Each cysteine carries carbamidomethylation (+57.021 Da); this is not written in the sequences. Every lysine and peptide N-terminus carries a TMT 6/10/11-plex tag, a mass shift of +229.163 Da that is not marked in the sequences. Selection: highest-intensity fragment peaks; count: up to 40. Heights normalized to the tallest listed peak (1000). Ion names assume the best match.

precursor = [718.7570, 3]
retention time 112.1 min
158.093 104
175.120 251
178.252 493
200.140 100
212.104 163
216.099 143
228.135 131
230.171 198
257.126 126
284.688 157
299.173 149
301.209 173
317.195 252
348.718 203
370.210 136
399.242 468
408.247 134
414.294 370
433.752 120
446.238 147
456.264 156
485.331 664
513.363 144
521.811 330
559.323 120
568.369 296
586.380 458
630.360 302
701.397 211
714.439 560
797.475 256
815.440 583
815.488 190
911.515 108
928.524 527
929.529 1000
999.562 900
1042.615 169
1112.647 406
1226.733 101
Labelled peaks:
929.529 b7
999.562 y10
485.331 b3
815.440 y8
714.439 b5
928.524 y9
586.380 b4
1112.647 y11
414.294 b2
630.360 y6
568.369 b4-H2O
797.475 b6-H2O
317.195 y3
175.120 y1
701.397 y7
230.171 whole tag
815.488 b6
301.209 b1
1042.615 b8
299.173 ALN internal
446.238 y4
216.099 TN internal
370.210 ALNA internal
228.135 NL internal
257.126 NAA internal
559.323 y5
911.515 b7-H2O
158.093 y1-NH3
1226.733 b10
200.140 NL-CO internal
Proposed peptides:
* AIATQTNLLALNAAIEAAR | high
Theoretical neutral mass: 2153.2371 Da; Precursor mass error: +5.6 ppm; Intensity explained: 79%; Protein match: Methyl-accepting chemotaxis sensory transducer with Cache sensor (Dhaf_3311, B8G2H9); Location: 515-533; Neutral mass: 2153.249 Da; Specificity: one end was not made by the enzyme

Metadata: This one is from Desulfitobacterium hafniense DCB-2. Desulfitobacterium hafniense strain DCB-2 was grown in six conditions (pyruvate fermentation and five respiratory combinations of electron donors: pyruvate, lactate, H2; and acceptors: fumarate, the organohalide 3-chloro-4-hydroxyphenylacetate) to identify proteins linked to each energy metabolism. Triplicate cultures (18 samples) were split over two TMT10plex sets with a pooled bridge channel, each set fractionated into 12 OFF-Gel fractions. The sample: strain: DCB-2; material: cells; extract: OFF-Gel peptide fraction; fraction: 07. Digestion was done with trypsin. Instrument: Orbitrap Fusion Lumos (fragmentation by HCD).